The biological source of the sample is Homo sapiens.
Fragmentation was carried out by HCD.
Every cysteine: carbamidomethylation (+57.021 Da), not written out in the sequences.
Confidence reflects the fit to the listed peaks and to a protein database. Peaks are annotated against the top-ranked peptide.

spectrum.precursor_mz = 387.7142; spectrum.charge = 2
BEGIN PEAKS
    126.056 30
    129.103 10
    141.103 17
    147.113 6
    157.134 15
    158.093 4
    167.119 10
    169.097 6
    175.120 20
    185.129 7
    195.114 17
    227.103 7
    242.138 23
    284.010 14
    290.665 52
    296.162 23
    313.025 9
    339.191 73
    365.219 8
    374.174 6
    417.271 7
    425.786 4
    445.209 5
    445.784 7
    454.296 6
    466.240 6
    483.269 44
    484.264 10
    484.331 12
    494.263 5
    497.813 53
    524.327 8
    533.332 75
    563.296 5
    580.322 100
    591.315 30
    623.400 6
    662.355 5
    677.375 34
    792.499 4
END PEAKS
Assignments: 175.120 y1 | 483.269 y4 | 242.138 y4 2+ | 580.322 y5 | 290.665 y5 2+ | 677.375 y6 | 339.191 y6 2+ | 195.114 b2 | 158.093 y1-NH3 | 466.240 y4-NH3 | 563.296 y5-NH3 | 167.119 a2
Peptide call: PPPPPNR
Certainty: 90%
PTMs: none
Error: -5.9 ppm
Intensity explained: 50%
From protein: Actin nucleation-promoting factor WASL (WASL, O00401)
Species: Homo sapiens